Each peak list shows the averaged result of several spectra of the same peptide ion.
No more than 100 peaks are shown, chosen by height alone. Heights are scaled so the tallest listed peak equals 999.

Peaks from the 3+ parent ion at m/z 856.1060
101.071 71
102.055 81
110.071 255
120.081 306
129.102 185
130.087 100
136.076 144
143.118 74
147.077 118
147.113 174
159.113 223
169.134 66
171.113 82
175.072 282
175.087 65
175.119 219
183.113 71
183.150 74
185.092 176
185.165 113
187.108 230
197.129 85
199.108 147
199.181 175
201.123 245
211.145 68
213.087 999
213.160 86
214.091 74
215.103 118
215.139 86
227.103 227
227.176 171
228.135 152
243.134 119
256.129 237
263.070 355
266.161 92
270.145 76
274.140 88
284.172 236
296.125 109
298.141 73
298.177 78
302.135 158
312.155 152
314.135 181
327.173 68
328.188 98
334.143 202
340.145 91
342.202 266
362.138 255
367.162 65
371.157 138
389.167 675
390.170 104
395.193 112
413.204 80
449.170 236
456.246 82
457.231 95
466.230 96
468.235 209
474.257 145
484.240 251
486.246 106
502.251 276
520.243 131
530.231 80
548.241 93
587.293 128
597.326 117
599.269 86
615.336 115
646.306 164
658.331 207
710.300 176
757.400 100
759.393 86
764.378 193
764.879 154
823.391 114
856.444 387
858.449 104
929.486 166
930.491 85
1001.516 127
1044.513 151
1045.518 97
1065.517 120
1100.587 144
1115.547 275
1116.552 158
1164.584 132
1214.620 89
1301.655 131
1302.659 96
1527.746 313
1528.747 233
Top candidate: SSVDILVPDLPESVADATVATW[+15.9949]HK
Certainty: 99%
Other possibilities: none close
Modifications: oxidation on W22; Theoretical neutral mass: 2565.2962 Da; Bond coverage: 18 of 23
Fragment annotation: 389.167 [b(4)], 1527.746 [y(14)], 175.072 [b(2)], 502.251 [b(5)], 1115.547 [y(10)], 342.202 [internal DIL], 110.071 [H immonium], 484.240 [b(5)-H2O], 256.129 [b(3)-H2O], 284.172 [y(2)], 1528.747 [y(14) 13C], 468.235 [y(3)-H2O], 658.331 [y(5)], 764.378 [y(14)(2+)], 129.102 [y(1)-H2O], 314.135 [internal PES], 147.113 [y(1)], 929.486 [y(8)], 302.135 [internal SVD], 1116.552 [y(10) 13C], 764.879 [y(14)(2+) 13C], 312.155 [internal VPD], 1044.513 [y(9)], 474.257 [a(5)], 371.157 [b(4)-H2O], 1301.655 [y(12)], 587.293 [y(4)], 147.077 [a(2)], 597.326 [b(6)-H2O], 615.336 [b(6)], 296.125 [internal PES-H2O], 486.246 [y(3)], 390.170 [b(4) 13C], 858.449 [y(7)], 757.400 [y(6)], 130.087 [y(1)-NH3], 328.188 [internal VDI], 1045.518 [y(9) 13C], 1302.659 [y(12) 13C], 266.161 [y(2)-H2O], 1214.620 [y(11)], 274.140 [b(3)], 599.269 [internal PESVAD], 930.491 [y(8) 13C], 102.055 [E immonium], 413.204 [internal PESV]

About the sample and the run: Taxon: Escherichia coli. These are HCD spectra.